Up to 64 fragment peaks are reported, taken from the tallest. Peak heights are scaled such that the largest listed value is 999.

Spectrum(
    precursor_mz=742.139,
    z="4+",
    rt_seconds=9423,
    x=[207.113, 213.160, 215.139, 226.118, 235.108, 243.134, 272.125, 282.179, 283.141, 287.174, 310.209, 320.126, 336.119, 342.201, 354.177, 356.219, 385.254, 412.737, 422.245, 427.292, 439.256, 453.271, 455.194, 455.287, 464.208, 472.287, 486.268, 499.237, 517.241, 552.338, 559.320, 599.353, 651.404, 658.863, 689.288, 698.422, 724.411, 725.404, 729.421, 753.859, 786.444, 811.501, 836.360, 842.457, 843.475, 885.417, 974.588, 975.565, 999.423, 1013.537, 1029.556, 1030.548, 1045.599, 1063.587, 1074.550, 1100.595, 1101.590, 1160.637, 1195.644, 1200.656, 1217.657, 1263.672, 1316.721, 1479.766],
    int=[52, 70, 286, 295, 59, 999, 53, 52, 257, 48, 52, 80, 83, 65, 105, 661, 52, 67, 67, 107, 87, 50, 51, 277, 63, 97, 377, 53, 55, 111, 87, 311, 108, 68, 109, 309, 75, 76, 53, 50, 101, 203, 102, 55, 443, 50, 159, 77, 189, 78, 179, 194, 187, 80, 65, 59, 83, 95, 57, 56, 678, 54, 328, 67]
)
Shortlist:
#1 LELVPVPQGAYGDFYVGDAYLVLHTTK [99%]
Modified residues: none | Elemental formula: C140H209N31O40 | Monoisotopic mass: 2964.5273 Da | Protein's organism: Mus musculus | Residues the ladder does not order: L1-E2, P7-F14, A19-Y20, H24-K27
Assigned peaks: int(AY-CO) at 207.11 | int(LV) at 213.16 | a2 at 215.14 | int(PQ) at 226.12 | int(AY) at 235.11 | b2 at 243.13 | int(VGD) at 272.13 | int(PQG) at 283.14 | int(GDF) at 320.13 | int(YGD) at 336.12 | int(ELV) at 342.20 | int(PQGA) at 354.18 | b3 at 356.22 | a4 at 427.29 | int(ELVP) at 439.26 | b4 at 455.29 | y4 at 486.27 | int(PQGAY) at 517.24 | b5 at 552.34 | y5 at 599.35 | b6 at 651.40 | y12(2+) at 658.86 | y6 at 698.42 | y7 at 811.50 | y9 at 1045.60 | y10 at 1160.64 | y11 at 1217.66 | y12 at 1316.72 | y13 at 1479.77

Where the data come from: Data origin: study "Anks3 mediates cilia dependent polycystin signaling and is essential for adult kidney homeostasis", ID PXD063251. The sample was sourced from Mus musculus. Sample conditions: strain: Pkd1 flox/flox; Pax8rtTA; TetOCre; material: primary kidney cell culture; extract: anti-Anks3 immunoprecipitate, 75 kDa gel band. Protease: trypsin. Note that the instrument was Q Exactive Plus.